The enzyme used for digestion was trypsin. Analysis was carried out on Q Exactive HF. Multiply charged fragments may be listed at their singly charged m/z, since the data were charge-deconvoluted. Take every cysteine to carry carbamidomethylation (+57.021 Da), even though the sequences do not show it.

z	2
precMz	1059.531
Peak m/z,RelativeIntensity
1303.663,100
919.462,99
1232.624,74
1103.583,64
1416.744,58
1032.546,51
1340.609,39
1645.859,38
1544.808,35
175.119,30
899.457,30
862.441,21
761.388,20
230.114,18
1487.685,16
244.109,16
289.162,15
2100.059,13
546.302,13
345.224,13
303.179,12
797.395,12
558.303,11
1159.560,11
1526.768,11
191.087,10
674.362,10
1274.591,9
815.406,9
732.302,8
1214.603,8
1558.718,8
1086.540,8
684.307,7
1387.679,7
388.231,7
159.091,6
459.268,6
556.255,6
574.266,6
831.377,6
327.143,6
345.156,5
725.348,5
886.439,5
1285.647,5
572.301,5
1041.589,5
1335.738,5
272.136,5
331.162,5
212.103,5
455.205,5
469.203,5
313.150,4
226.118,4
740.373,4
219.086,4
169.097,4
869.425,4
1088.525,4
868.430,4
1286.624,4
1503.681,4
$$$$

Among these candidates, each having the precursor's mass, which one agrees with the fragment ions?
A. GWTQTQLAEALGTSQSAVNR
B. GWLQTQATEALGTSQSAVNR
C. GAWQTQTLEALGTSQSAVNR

Choice A, GWTQTQLAEALGTSQSAVNR.

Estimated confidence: firm, 99%
Peak annotations:
ion	m/z
y(1) +R	175.119
y(2) +N	289.162
y(3) +V	388.231
y(4) +A	459.268
y(5) +S	546.302
y(6) +Q	674.362
y(7) +S	761.388
y(8) +T	862.441
y(9) +G	919.462
y(10) +L	1032.546
y(11) +A	1103.583
y(12) +E	1232.624
y(13) +A	1303.663
y(14) +L	1416.744
y(15) +Q	1544.808
y(16) +T	1645.859
b(2) +GW	244.109
b(3) +T	345.156
b(5) +QT	574.266
b(7) +QL	815.406
b(8) +A	886.439
y(2)-NH3	272.136
y(12)-H2O	1214.603
y(13)-H2O	1285.647
y(13)-NH3	1286.624
b(3)-H2O	327.143
b(4)-H2O	455.205
b(5)-H2O	556.255
b(6)-H2O	684.307
b(7)-H2O	797.395
b(8)-H2O	868.430
b(8)-NH3	869.425
TQ-H2O internal	212.103
TQ internal	230.114
TQT-H2O internal	313.150
TQT internal	331.162
imm. W	159.091